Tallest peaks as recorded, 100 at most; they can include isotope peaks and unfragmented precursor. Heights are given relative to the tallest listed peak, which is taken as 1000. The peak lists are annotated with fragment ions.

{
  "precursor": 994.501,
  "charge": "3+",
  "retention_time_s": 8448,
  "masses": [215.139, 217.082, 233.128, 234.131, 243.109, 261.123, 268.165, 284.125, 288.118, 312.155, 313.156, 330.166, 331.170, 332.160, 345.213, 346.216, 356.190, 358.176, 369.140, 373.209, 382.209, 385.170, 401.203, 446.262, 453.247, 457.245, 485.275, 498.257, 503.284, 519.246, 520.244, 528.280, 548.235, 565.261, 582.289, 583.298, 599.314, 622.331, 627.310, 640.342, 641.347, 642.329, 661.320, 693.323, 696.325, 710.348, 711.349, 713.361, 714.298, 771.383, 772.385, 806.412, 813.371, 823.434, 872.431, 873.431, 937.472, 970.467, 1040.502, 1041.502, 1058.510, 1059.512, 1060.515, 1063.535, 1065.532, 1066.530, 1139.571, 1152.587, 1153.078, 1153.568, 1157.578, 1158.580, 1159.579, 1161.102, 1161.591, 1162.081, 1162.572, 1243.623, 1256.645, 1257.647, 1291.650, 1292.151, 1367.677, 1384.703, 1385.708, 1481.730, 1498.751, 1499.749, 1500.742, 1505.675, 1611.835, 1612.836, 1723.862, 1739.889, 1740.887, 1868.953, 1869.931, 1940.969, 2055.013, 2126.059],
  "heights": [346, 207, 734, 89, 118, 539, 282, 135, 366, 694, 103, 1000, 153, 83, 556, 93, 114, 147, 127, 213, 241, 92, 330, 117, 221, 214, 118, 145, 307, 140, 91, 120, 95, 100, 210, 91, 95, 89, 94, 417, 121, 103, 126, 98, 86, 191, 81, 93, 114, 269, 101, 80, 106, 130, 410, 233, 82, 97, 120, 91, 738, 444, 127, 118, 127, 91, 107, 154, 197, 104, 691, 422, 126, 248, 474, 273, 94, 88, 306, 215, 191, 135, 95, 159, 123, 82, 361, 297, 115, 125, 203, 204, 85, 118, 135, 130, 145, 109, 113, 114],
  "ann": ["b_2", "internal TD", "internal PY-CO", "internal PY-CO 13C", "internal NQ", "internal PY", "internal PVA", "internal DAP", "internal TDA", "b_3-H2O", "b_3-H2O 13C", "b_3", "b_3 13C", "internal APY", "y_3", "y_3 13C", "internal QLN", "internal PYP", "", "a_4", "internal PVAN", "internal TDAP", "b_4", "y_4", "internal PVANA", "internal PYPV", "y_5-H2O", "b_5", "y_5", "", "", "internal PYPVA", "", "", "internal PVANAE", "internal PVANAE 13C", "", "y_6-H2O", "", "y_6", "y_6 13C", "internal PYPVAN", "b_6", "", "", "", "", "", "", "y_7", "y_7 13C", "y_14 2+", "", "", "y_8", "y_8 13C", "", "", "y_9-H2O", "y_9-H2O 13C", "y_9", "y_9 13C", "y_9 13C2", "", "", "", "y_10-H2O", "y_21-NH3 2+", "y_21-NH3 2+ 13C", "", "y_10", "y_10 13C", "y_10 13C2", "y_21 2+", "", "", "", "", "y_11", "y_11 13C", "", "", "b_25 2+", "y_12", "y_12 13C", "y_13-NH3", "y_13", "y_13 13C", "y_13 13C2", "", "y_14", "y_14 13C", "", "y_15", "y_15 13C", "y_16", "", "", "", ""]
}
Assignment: ITDAPYPVANAEQLNQVVWTMHGTPTK
ID confidence: high, 99%
Formula: C133H205N35O41S
Monoisotopic mass: 2980.4753 Da
Bonds covered: 20 of 26
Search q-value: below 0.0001
Measured neutral mass: 2980.481 Da
Order taken from the database: I1-T2, P7-A11, T26-K27

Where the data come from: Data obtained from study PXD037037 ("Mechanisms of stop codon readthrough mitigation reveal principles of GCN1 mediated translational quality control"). Species listed for the study: Caenorhabditis elegans and Homo sapiens. Digestion was done with trypsin. For these measurements the instrument was Q Exactive HF and fragmentation was done by HCD.